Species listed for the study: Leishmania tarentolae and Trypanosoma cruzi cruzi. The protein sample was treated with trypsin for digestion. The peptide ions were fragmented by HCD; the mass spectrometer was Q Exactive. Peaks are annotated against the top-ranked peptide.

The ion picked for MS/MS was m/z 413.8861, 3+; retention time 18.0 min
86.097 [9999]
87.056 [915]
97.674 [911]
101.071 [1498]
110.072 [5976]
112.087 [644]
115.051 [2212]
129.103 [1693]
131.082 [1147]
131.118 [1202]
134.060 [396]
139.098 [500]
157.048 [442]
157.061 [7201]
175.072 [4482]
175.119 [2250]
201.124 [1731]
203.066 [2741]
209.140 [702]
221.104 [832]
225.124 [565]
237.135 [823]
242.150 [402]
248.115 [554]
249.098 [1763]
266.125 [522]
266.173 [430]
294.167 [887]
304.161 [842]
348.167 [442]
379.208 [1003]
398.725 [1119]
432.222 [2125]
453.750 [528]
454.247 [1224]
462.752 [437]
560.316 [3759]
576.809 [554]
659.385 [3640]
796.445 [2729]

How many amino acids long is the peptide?
Peptide length = 10 residues.

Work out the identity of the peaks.
ion	m/z
imm(L/I)	86.097
imm(Q)	101.071
imm(H)	110.072
imm(R-NH3)	112.087
a2	175.072
y1	175.119
b2	203.066
int(HV-CO)	209.140
int(HV)	237.135
int(IQ)	242.150
int(QH)	266.125
y2	304.161
int(IQH)	379.208
y6 2+	398.725
y3	432.222
y7-H2O 2+	453.750
y7 2+	462.752
y4	560.316
y9 2+	576.809
y5	659.385
y6	796.445

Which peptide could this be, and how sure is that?
SDIQHVKQER [very high]